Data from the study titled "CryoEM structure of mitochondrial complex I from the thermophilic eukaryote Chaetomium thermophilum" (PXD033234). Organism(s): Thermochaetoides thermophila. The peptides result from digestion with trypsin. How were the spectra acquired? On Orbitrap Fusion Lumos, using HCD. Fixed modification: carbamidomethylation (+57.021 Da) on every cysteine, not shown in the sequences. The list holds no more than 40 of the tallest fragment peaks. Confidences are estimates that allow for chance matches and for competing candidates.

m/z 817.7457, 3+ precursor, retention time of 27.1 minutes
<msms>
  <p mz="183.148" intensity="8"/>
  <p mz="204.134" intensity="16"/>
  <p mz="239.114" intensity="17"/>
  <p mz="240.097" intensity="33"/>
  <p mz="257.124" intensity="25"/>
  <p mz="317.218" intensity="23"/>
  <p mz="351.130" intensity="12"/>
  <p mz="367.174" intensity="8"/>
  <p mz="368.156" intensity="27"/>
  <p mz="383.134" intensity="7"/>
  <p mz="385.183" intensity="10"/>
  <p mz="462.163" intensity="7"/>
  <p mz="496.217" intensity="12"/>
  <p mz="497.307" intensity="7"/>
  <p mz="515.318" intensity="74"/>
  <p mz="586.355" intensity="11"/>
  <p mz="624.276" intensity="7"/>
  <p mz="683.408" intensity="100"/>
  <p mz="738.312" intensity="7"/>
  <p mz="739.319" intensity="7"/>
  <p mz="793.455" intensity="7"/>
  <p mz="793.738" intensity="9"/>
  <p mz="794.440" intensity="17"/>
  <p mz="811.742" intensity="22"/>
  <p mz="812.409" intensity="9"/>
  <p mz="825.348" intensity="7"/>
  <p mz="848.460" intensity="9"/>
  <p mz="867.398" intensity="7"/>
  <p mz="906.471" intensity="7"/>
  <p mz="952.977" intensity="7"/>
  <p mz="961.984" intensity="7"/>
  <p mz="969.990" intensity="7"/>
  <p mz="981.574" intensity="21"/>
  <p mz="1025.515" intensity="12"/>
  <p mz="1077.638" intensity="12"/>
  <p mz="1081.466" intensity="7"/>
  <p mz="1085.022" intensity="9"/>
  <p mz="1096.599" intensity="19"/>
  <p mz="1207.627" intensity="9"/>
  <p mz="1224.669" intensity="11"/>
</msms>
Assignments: {"204.134": "y2 +GK", "317.218": "y3 +L", "515.318": "y5 +PT", "586.355": "y6 +A", "683.408": "y7 +P", "981.574": "y10 +GLQ", "1096.599": "y11 +D", "848.460": "y16 2+", "969.990": "y18 2+ +QD", "257.124": "b2 +QQ", "385.183": "b3 +Q", "497.307": "y5-H2O", "793.455": "y8-H2O", "794.440": "y8-NH3", "1207.627": "y12-NH3", "1025.515": "y19-NH3 2+", "239.114": "b2-H2O", "240.097": "b2-NH3", "367.174": "b3-H2O", "368.156": "b3-NH3", "496.217": "b4-NH3", "624.276": "b5-NH3", "738.312": "b6-H2O", "825.348": "b7-H2O", "1081.466": "b9-H2O", "811.742": "p-H2O 3+"}
Ranking:
1. QQQQQDSQQKQDGLQPAPTLGK, high
Mods: none
Monoisotopic mass: 2450.2150 Da
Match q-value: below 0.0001
From protein: Maintenance of mitochondrial morphology protein 1 (MMM1, G0S538)
Location: 86-107
Measured neutral mass: 2450.215 Da
Residues whose order the peaks leave open: Q5-D6, S7-Q11, G13-Q15, P18-T19, G21-K22